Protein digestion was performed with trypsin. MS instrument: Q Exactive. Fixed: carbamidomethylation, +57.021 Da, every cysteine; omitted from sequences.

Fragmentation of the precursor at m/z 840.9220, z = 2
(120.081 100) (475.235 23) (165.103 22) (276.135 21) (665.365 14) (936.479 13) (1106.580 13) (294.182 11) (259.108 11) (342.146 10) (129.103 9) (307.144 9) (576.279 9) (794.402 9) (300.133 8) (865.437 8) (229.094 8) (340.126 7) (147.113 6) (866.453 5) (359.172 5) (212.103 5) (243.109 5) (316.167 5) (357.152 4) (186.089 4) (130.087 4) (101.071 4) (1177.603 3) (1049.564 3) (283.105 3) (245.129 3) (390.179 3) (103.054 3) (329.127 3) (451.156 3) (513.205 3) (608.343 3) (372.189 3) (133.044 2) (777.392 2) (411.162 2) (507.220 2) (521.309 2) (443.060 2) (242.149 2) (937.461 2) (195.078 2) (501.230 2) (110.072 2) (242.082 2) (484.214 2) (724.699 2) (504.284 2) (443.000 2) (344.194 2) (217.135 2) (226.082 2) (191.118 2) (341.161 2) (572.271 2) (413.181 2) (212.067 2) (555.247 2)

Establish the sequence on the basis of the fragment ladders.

From precursor m/z 840.9220 and charge 2+, the neutral mass comes to 1679.829 Da.

In the y series, reading runs from the C-terminus and begins at water plus a proton (19.018):
y1 147.113: +128.095 = K
y2 294.182: +147.069 = F
y4 521.309: +227.127 = maybe A + R, or L/I + N, or Q + V; order not shown
y5 608.343: +87.034 = S
y6 665.365: +57.022 = G
y7 794.402: +129.037 = E
y8 865.437: +71.035 = A
y9 936.479: +71.042 = A
y10 1049.564: +113.085 = L/I
y11 1106.580: +57.016 = G
Spacing between the final y ion and MH+: 574.26 = a stretch that the mass alone does not identify

Take a proton (1.007) as the start and read the b series from the N-terminus:
b2 276.135: +275.128 = maybe F + Q, or K + M(+15.99); order not shown
b3 390.179: +114.044 = N

From b 390.179, y 1106.580 and the neutral mass: 185.09 = maybe A + N, or G + Q; order not shown

The steps fix [275.128]N[185.09]GLAAEGS[227.127]FK, where a mass stands for residues that they leave open. L = Leu or Ile.

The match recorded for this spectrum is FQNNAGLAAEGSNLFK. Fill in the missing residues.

FQ accounts for the 275.128 gap (calc. 275.127).
NA accounts for the 185.09 gap (calc. 185.080).
NL accounts for the 227.127 gap (calc. 227.127).
Calculated mass 1679.827 Da; observed 1679.829 Da.

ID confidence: 0.99
Peak labels: 101.071 -> Imm-Q, 120.081 -> Imm-F, 129.103 -> y1-H2O+, 130.087 -> y1-NH3+, 147.113 -> y1+, 186.089 -> int NA, 229.094 -> int NN, 242.149 -> int AGL, 243.109 -> int QN, 259.108 -> b2-NH3+, 276.135 -> b2+, 294.182 -> y2+, 300.133 -> int NNA, 357.152 -> int QNN, 372.189 -> int GSNL, 390.179 -> b3+, 504.284 -> y4-NH3+, 521.309 -> y4+, 608.343 -> y5+, 665.365 -> y6+, 794.402 -> y7+, 865.437 -> y8+, 936.479 -> y9+, 1049.564 -> y10+, 1106.580 -> y11+